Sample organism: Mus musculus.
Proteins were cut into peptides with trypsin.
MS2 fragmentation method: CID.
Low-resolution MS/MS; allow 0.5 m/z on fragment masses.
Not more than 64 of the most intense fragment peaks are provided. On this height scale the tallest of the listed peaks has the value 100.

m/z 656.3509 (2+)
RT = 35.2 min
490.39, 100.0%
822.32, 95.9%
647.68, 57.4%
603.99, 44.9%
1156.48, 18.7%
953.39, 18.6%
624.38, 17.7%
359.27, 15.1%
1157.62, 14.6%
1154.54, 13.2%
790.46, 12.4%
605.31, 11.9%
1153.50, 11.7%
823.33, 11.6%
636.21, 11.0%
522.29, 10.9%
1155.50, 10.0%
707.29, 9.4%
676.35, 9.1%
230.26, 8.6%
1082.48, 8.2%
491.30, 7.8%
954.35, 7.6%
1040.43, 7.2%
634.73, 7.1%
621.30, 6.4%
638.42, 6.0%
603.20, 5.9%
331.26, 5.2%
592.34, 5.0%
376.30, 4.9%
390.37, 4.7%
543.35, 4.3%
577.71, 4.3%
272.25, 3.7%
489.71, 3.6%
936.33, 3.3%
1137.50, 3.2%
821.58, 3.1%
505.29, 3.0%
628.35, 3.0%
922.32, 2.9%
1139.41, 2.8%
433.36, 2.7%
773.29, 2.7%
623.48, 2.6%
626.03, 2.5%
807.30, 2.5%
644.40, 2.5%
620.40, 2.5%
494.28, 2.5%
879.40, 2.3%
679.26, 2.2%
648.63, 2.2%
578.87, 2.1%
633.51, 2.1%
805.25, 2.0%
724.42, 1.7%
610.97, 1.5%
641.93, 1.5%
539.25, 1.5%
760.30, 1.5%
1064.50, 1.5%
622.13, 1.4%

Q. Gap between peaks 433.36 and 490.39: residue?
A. Here the gap is 57.03, a match for glycine (G) with its residue mass of 57.02.

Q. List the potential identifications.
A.
  [+229.1629]-EYNADGGK[+229.1629], confident, 99%

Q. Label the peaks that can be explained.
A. y3 = 490.39, b5 = 822.32, precursor-H2O 2+ = 647.68, y7 = 953.39, b1 = 359.27, y6 = 790.46, y4 = 605.31, b5 13C = 823.33, b3 = 636.21, b2 = 522.29, b4 = 707.29, y5 = 676.35, y3 13C = 491.30, y7 13C = 954.35, a1 = 331.26, y1 = 376.30, y2 = 433.36, y6-NH3 = 773.29, a2 = 494.28, b6 = 879.40

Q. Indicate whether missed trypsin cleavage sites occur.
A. None present.

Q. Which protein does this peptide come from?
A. Receptor tyrosine-protein kinase erbB-4 (Erbb4, Q61527), residues 874 to 881.

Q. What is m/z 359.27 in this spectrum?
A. Identity of m/z 359.27: b1 - the first residue (E), charge 1+.